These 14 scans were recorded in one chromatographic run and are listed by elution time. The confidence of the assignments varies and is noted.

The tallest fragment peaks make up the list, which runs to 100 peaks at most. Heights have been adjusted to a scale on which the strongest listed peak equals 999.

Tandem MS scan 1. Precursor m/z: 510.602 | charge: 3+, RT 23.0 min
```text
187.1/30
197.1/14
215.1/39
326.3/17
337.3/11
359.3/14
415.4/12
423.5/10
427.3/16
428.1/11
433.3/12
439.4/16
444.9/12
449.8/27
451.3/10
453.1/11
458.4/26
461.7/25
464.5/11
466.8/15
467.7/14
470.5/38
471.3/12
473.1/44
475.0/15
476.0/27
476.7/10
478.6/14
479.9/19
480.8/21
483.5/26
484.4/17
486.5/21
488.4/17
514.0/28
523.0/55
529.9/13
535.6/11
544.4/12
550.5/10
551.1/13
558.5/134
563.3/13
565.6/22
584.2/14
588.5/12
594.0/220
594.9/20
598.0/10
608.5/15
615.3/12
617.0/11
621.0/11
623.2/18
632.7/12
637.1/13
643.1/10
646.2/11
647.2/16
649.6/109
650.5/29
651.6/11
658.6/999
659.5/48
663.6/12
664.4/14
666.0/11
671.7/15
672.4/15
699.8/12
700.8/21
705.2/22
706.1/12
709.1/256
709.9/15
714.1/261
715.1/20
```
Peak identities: 187.1 -> a2+, 215.1 -> b2+, 523.0 -> y8++, 558.5 -> y9++, 594.0 -> y10++, 649.6 -> y11-H2O++, 658.6 -> y11++, 709.1 -> y12++
Likeliest peptide: LTEAAEQNK(cam)EAIR
Confidence: more likely than not, 65%

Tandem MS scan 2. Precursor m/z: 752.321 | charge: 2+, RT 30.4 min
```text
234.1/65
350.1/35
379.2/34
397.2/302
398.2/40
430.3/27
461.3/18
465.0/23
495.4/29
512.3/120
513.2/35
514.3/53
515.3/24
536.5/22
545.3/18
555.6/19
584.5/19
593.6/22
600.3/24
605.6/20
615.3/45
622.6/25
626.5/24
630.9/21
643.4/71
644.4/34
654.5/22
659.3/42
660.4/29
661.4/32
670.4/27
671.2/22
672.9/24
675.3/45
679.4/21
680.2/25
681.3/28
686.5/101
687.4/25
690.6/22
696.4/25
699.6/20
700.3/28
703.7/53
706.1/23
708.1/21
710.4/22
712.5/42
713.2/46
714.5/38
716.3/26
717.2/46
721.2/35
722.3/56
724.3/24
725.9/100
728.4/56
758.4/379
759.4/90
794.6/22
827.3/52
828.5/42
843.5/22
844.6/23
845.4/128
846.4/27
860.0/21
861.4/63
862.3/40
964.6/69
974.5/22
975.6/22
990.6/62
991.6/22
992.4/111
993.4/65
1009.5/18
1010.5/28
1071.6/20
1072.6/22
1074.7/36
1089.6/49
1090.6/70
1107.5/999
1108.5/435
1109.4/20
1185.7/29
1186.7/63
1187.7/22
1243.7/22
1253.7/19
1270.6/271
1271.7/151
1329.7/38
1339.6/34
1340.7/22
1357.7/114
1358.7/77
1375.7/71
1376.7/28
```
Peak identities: 234.1 -> y2+, 397.2 -> y3+, 398.2 -> y3+ isotope, 512.3 -> y4+, 513.2 -> y4+ isotope, 514.3 -> b4+, 515.3 -> b4+ isotope, 615.3 -> a5+, 626.5 -> b5-NH3+, 643.4 -> b5+, 644.4 -> b5+ isotope, 659.3 -> y5+, 728.4 -> y6-H2O+, 758.4 -> b6+, 759.4 -> b6+ isotope, 827.3 -> b7-H2O+, 843.5 -> y7-H2O+, 845.4 -> b7+, 846.4 -> b7+ isotope, 861.4 -> y7+, 862.3 -> y7+ isotope, 974.5 -> b8-H2O+, 990.6 -> y8+, 991.6 -> y8+ isotope, 992.4 -> b8+, 993.4 -> b8+ isotope, 1089.6 -> b9-H2O+, 1107.5 -> b9+, 1108.5 -> b9+ isotope, 1243.7 -> y10-NH3+, 1270.6 -> b10+, 1271.7 -> b10+ isotope, 1339.6 -> b11-H2O+, 1357.7 -> b11+, 1358.7 -> b11+ isotope
Likeliest peptide: (fo)-SQNREDSFDYSK
Confidence: highly likely, 90%

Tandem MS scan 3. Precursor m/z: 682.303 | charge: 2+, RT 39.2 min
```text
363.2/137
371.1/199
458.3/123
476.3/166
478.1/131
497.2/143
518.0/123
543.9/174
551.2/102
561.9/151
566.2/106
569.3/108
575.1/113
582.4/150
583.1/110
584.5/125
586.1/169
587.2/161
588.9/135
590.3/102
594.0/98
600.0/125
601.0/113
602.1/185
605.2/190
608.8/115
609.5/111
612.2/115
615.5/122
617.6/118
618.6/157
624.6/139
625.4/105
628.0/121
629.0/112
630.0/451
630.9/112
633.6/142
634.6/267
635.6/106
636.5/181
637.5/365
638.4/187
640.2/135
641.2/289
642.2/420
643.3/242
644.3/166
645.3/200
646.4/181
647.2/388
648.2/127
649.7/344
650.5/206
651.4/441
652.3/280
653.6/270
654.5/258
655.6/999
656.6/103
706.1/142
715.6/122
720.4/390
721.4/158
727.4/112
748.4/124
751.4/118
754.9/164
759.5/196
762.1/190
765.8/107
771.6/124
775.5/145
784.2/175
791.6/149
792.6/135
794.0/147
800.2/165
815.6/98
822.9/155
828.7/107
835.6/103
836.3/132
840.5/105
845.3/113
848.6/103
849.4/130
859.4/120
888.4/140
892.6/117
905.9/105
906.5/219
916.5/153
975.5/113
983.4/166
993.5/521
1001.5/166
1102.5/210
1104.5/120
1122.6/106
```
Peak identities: 363.2 -> y3+, 371.1 -> b3+, 458.3 -> b4+, 476.3 -> y4+, 497.2 -> b5-H2O+ or y9++, 605.2 -> y5+, 720.4 -> y6+, 721.4 -> y6+ isotope, 759.5 -> b7+, 849.4 -> y7+, 888.4 -> b8+, 906.5 -> y8+, 993.5 -> y9+, 1001.5 -> b9+, 1102.5 -> b10+, 1122.6 -> y10+
Likeliest peptide: (fo)-NVESGEDELTSR
Confidence: highly likely, 90%

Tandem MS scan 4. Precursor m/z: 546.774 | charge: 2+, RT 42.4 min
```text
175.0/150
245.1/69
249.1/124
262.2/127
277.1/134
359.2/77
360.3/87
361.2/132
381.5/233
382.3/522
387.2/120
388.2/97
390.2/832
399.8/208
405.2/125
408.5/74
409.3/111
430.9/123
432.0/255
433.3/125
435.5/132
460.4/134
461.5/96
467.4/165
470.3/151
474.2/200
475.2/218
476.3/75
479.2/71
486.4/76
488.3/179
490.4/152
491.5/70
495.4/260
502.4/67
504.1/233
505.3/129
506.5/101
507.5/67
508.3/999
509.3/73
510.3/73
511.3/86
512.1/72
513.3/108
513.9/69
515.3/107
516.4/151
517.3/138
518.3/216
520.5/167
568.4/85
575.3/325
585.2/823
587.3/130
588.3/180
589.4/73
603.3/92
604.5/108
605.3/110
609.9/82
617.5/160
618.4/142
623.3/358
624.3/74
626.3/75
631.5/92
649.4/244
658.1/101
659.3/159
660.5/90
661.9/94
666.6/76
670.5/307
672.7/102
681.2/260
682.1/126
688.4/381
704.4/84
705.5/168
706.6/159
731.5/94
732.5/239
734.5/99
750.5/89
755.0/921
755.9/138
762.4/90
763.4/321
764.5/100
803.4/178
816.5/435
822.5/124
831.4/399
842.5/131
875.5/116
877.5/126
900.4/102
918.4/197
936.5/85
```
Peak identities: 175.0 -> y1+, 245.1 -> y2-NH3+, 262.2 -> y2+, 361.2 -> y3+, 390.2 -> y6++, 470.3 -> b4+, 508.3 -> y4+, 509.3 -> y4+ isotope, 585.2 -> b5+, 605.3 -> y5-H2O+, 623.3 -> y5+, 624.3 -> y5+ isotope, 762.4 -> y6-NH3+, 831.4 -> b7+, 900.4 -> b8-H2O+, 918.4 -> b8+
Likeliest peptide: (fo)-GLDRDFVSR
Confidence: more likely than not, 80%

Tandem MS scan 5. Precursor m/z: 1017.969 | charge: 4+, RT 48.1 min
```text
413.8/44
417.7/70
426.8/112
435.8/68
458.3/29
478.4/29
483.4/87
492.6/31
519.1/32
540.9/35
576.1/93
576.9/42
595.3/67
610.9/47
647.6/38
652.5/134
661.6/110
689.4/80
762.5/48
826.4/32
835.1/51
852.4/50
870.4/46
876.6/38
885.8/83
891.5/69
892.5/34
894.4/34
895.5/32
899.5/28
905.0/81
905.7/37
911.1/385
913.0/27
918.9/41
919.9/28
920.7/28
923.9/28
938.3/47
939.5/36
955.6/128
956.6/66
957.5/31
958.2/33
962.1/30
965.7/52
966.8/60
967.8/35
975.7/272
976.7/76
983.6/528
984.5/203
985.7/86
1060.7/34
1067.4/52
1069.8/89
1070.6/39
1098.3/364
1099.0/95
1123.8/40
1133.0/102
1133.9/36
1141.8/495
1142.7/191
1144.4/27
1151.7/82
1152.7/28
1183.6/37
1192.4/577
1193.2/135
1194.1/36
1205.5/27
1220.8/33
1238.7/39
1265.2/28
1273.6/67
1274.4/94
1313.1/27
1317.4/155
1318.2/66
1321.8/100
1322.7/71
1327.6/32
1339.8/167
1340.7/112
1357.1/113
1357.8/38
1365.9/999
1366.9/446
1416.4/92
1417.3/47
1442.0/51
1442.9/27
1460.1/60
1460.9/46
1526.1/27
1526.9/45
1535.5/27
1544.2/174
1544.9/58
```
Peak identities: 458.3 -> b4+, 595.3 -> b5+, 689.4 -> y6+, 870.4 -> b8+, 891.5 -> y8+, 892.5 -> y8+ isotope, 911.1 -> y26+++, 975.7 -> y18++, 983.6 -> b9+, 984.5 -> b9+ isotope, 1069.8 -> y20++, 1098.3 -> y21++, 1133.0 -> y22-NH3++ or y22-H2O++, 1141.8 -> y22++, 1151.7 -> b11+, 1152.7 -> b11+ isotope, 1192.4 -> y23++, 1238.7 -> b12+, 1273.6 -> y24++, 1317.4 -> y25++, 1321.8 -> b13-H2O+, 1322.7 -> b13-H2O+ isotope, 1339.8 -> b13+, 1340.7 -> b13+ isotope, 1357.1 -> y26-NH3++ or y26-H2O++, 1365.9 -> y26++, 1416.4 -> y27++, 1544.2 -> y30++
Likeliest peptide: (fo)-SRGEHSSTLPASTPSYTSGTSPTSLSSLEEDSDSSPSRR
Confidence: highly likely, 85%

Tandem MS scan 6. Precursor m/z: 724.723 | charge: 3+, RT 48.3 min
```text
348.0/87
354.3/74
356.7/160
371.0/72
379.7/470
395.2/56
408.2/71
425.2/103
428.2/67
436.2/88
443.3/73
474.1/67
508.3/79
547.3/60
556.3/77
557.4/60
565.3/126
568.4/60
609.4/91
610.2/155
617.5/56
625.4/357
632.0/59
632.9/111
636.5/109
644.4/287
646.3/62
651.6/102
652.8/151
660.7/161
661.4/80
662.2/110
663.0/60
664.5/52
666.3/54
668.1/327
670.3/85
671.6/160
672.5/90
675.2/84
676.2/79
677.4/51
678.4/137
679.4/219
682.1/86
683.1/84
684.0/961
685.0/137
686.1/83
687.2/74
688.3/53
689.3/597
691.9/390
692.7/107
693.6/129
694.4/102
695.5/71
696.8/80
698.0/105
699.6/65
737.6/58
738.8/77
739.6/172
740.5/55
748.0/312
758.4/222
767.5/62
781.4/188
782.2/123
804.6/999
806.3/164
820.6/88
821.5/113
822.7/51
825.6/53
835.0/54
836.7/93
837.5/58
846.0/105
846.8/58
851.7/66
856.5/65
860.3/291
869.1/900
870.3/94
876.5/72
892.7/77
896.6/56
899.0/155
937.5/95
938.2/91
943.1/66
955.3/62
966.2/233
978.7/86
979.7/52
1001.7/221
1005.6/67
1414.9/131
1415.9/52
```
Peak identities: 379.7 -> y6++, 436.2 -> b5+, 547.3 -> b6-H2O+, 565.3 -> b6+, 625.4 -> y16+++, 668.1 -> y18+++, 678.4 -> b7+, 684.0 -> y12++, 691.9 -> y19+++, 748.0 -> y13++, 758.4 -> y6+, 804.6 -> y14++, 806.3 -> b8+, 856.5 -> y7-NH3+, 869.1 -> y15++, 937.5 -> y16++, 966.2 -> y17++, 1001.7 -> y18++, 1414.9 -> b14+, 1415.9 -> b14+ isotope
Likeliest peptide: VAAGHELQPLAIVDQRPS(fo)SR
Confidence: about even, 45%
Next best: VAAGHELQPLAIVDQRPSS(fo)R (about even, 45%)
The fragments leave the site open.

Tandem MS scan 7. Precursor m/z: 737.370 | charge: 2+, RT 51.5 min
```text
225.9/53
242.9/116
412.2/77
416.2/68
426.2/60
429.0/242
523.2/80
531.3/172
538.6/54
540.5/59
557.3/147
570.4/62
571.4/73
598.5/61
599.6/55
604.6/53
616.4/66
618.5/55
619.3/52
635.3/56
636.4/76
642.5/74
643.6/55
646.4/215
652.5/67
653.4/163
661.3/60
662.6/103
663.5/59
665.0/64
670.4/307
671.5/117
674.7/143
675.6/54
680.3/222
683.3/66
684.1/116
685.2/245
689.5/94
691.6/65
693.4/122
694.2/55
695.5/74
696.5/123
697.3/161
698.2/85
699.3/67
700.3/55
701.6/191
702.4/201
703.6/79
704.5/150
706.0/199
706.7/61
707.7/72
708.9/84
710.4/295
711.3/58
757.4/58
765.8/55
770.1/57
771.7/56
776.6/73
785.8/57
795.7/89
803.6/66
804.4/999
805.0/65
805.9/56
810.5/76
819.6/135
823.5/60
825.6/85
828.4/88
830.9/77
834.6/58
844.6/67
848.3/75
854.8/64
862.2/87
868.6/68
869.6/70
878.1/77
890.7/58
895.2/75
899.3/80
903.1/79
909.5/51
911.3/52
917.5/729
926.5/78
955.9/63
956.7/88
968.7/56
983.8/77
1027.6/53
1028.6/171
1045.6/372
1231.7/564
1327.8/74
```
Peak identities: 412.2 -> b3-NH3+, 531.3 -> y4+, 557.3 -> b4+, 616.4 -> y10++, 646.4 -> y5+, 653.4 -> b5-NH3+, 670.4 -> b5+, 671.5 -> b5+ isotope, 680.3 -> y11++, 757.4 -> b6+, 804.4 -> y7+, 828.4 -> b7+, 917.5 -> y8+, 926.5 -> b8-NH3+, 1027.6 -> y9-H2O+, 1028.6 -> y9-NH3+, 1045.6 -> y9+, 1231.7 -> y10+
Likeliest peptide: NQWQLSADDLK(fo)K
Confidence: highly likely, 90%

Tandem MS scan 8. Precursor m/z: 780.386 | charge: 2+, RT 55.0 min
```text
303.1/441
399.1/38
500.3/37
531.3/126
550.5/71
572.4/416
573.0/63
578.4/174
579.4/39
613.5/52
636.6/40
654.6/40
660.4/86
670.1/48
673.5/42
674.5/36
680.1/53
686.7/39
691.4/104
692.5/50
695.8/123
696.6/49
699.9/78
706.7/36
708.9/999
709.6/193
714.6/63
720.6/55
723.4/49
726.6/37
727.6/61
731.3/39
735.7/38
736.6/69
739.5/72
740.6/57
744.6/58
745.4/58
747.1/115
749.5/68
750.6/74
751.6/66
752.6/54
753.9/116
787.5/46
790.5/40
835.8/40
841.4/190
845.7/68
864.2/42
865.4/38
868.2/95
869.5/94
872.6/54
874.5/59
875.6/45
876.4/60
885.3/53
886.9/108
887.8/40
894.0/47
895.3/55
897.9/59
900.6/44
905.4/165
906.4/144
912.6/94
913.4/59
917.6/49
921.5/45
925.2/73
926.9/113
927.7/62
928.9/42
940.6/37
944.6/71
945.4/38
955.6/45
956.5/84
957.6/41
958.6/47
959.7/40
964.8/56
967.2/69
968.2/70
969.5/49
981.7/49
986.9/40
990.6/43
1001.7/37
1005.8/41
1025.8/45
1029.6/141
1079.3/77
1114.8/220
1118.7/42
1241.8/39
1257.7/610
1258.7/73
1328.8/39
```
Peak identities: 303.1 -> y3+, 399.1 -> b4-H2O+, 500.3 -> b5-H2O+, 531.3 -> y5+, 572.4 -> y10++, 660.4 -> y6+, 708.9 -> y13++, 787.5 -> b7+, 912.6 -> y8-NH3+, 913.4 -> y8-NH3+ isotope, 1029.6 -> b9+, 1257.7 -> b11+, 1328.8 -> b12+
Likeliest peptide: (fo)-DSADTLRLELDAGR
Confidence: more likely than not, 75%

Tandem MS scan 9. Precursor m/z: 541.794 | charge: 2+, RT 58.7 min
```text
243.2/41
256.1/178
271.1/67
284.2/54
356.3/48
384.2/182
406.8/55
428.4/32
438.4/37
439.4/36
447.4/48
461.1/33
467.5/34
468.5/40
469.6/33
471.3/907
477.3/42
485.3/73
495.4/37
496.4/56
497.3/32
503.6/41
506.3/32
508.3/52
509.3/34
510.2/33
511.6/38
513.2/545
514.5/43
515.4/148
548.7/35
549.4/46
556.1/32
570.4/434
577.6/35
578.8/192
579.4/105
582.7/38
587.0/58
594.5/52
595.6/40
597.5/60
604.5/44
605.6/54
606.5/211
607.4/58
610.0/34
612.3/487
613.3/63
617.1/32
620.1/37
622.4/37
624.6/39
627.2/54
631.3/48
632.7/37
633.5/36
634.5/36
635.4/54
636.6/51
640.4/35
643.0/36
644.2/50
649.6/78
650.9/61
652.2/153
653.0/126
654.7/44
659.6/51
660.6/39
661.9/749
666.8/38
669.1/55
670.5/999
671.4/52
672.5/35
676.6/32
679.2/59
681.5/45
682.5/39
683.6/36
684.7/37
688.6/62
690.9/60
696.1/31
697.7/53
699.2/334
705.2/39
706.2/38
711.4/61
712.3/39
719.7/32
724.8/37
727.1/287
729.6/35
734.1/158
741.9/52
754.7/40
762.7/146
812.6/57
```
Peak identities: 271.1 -> b2+, 384.2 -> b3+, 471.3 -> y4+, 513.2 -> b4+, 570.4 -> y5+, 612.3 -> b5+, 613.3 -> b5+ isotope, 699.2 -> y6+
Likeliest peptide: (fo)-LELEVPQAR
Confidence: highly likely, 90%

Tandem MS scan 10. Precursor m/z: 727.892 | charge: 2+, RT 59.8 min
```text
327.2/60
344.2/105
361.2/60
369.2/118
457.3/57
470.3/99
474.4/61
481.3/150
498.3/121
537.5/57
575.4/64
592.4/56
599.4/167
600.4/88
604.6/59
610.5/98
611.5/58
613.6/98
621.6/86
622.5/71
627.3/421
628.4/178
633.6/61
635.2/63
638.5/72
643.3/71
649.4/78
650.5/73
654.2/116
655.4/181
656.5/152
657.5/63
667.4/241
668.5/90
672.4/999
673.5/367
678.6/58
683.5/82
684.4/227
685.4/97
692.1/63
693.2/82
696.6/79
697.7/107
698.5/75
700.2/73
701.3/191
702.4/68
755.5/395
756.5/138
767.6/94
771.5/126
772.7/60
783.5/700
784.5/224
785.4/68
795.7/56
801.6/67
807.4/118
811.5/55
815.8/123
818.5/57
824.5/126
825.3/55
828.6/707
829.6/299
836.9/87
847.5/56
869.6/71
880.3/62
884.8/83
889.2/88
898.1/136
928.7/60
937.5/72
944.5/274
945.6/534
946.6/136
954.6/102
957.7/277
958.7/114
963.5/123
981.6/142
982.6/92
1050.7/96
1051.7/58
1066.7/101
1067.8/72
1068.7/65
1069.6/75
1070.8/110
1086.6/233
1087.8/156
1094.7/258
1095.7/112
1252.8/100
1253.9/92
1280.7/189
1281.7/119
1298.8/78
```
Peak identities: 361.2 -> y2+, 369.2 -> b3+, 457.3 -> y3-NH3+, 470.3 -> a4+, 474.4 -> y3+, 481.3 -> b4-NH3+, 498.3 -> b4+, 575.4 -> y4+, 599.4 -> a5+, 627.3 -> b5+, 628.4 -> b5+ isotope, 667.4 -> b6-NH3+, 668.5 -> b6-NH3+ isotope, 672.4 -> y5+, 673.5 -> y5+ isotope, 684.4 -> b6+, 685.4 -> b6+ isotope, 755.5 -> a7+, 771.5 -> y6+, 772.7 -> y6+ isotope, 783.5 -> b7+, 784.5 -> b7+ isotope, 811.5 -> y7-NH3+, 828.6 -> y7+, 829.6 -> y7+ isotope, 957.7 -> y8+, 958.7 -> y8+ isotope, 963.5 -> b9-H2O+, 981.6 -> b9+, 982.6 -> b9+ isotope, 1069.6 -> y9-NH3+, 1086.6 -> y9+, 1087.8 -> y9+ isotope, 1094.7 -> b10+, 1095.7 -> b10+ isotope, 1280.7 -> b11+, 1281.7 -> b11+ isotope
Likeliest peptide: (fo)-IAREEGVPTLWR
Confidence: highly likely, 85%

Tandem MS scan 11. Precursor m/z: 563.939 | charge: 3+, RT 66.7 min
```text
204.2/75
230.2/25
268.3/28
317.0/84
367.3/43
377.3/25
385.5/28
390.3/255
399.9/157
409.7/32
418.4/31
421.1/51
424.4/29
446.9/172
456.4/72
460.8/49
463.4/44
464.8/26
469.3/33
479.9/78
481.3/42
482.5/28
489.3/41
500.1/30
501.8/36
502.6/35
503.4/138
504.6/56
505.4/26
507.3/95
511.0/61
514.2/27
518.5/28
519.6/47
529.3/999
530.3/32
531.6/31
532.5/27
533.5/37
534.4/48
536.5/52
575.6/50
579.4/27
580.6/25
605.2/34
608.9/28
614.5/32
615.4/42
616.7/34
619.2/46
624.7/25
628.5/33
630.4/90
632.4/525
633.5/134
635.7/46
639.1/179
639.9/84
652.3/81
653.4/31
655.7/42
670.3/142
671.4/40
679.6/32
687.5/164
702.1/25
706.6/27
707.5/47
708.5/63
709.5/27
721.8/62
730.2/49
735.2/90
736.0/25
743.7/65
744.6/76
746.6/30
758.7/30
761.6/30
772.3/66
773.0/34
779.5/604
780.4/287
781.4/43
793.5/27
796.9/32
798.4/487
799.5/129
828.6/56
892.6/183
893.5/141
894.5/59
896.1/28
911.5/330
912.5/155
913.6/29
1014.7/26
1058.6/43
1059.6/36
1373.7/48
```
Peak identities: 204.2 -> y2+, 317.0 -> y5++, 390.3 -> y6++, 399.9 -> b6++, 446.9 -> y7++, 489.3 -> b4-H2O+, 503.4 -> y4+, 504.6 -> y4+ isotope, 507.3 -> b4+, 529.3 -> b8++, 632.4 -> y5+, 633.5 -> y5+ isotope, 652.3 -> b5-H2O+, 653.4 -> b5-H2O+ isotope, 670.3 -> b5+, 671.4 -> b5+ isotope, 687.5 -> b10++, 779.5 -> y6+, 798.4 -> b6+, 799.5 -> b6+ isotope, 892.6 -> y7+, 911.5 -> b7+, 912.5 -> b7+ isotope, 1058.6 -> b8+, 1059.6 -> b8+ isotope, 1373.7 -> b10+
Likeliest peptide: FTEEYQLFEE(cam)LGK
Confidence: highly likely, 85%

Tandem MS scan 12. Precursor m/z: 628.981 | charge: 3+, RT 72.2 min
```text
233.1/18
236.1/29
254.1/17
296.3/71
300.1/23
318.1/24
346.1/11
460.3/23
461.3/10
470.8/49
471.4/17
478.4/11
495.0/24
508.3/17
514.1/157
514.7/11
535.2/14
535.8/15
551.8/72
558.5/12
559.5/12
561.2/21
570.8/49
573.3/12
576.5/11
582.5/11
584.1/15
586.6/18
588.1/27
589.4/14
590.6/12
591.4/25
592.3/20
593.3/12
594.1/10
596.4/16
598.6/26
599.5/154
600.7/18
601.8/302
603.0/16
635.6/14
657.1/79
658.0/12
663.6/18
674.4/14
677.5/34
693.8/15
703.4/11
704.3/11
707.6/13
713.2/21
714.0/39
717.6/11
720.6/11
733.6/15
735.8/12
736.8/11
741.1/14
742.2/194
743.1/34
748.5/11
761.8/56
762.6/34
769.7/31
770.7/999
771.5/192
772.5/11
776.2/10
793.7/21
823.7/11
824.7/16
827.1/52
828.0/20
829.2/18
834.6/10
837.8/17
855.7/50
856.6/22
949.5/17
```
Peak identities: 296.3 -> y4++, 318.1 -> a3+, 470.8 -> y7++, 514.1 -> y13+++, 591.4 -> y4+, 599.5 -> y9++, 657.1 -> y10++, 742.2 -> y12++, 770.7 -> y13++, 827.1 -> y14++
Likeliest peptide: (fo)-M(ox)GIGGLDKEFSDIFRR
Confidence: highly likely, 90%

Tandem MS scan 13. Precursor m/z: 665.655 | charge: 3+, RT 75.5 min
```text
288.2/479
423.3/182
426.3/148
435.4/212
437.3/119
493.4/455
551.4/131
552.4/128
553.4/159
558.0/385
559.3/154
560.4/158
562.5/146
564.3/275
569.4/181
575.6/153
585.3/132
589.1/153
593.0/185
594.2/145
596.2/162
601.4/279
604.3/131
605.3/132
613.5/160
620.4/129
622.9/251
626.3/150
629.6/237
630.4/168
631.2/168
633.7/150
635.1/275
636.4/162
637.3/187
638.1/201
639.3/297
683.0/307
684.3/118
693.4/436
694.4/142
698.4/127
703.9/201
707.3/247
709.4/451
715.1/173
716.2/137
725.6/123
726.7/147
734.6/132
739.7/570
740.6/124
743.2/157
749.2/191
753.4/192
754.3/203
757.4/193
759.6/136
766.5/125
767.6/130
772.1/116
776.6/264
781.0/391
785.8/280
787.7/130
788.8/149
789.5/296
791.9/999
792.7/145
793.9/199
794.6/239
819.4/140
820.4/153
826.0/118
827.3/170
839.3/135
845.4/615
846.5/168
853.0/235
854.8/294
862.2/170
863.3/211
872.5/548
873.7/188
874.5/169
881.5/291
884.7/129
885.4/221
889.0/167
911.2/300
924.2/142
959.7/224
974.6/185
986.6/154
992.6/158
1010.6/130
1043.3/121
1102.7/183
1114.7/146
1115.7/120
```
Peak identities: 288.2 -> y2+, 426.3 -> b3+, 435.4 -> y3+, 493.4 -> b8++, 558.0 -> b9++, 562.5 -> y9++, 564.3 -> y4+, 601.4 -> b10++, 693.4 -> y5+, 694.4 -> y5+ isotope, 709.4 -> b6+, 781.0 -> b13++, 845.4 -> b14-H2O++, 872.5 -> b7+, 873.7 -> b7+ isotope, 881.5 -> y7+, 911.2 -> b15++, 1010.6 -> y8+
Likeliest peptide: (fo)-HFIPADYLESTEEFIR
Confidence: highly likely, 85%

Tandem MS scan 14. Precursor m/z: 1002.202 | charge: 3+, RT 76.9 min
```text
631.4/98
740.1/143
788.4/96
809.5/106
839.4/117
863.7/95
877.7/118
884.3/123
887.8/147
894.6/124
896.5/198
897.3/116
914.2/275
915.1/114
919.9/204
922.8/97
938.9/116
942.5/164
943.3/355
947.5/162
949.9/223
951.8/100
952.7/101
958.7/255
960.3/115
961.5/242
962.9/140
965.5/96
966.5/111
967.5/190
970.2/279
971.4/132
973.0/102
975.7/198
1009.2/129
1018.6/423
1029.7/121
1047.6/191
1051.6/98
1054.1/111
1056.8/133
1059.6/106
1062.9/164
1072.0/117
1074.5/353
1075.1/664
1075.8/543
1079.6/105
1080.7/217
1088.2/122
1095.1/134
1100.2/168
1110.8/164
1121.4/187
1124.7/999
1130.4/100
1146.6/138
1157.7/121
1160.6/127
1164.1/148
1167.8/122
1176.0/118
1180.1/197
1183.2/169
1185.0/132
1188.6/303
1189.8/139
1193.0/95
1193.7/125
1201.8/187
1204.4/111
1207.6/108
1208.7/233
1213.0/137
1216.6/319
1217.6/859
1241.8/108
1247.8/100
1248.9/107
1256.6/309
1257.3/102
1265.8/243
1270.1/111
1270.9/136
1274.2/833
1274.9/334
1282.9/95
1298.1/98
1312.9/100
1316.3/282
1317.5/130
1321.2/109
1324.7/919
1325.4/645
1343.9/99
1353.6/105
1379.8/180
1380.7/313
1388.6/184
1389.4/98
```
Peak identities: 740.1 -> y14++, 942.5 -> y9+, 1018.6 -> y19++, 1075.1 -> y20++, 1075.8 -> b20++, 1079.6 -> y10+, 1124.7 -> y21++, 1188.6 -> y22++, 1207.6 -> y11+, 1217.6 -> y23++, 1274.2 -> y24++, 1324.7 -> y25++
Likeliest peptide: NNQTNGQVLN(deam)ESLIASLQHSLQLSLPGK
Confidence: about even, 45%
Next best: NNQTNGQVLNESLIASLQHSLQLSLPGK with an M+1 precursor (less likely, 10%); NNQTNGQVLNESLIASLQ(deam)HSLQLSLPGK (less likely, 5%)
The 1 Da shift has two readings: isotope or deamidation.

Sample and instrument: The study covers Mus musculus and Rattus norvegicus. Sample conditions: material: brain membrane fraction; treatment: affinity purification with anti-RTN4R; method: Orbitrap Elite, CID top10. The protein sample was treated with trypsin for digestion. Low-resolution MS/MS; allow 0.5 m/z on fragment masses.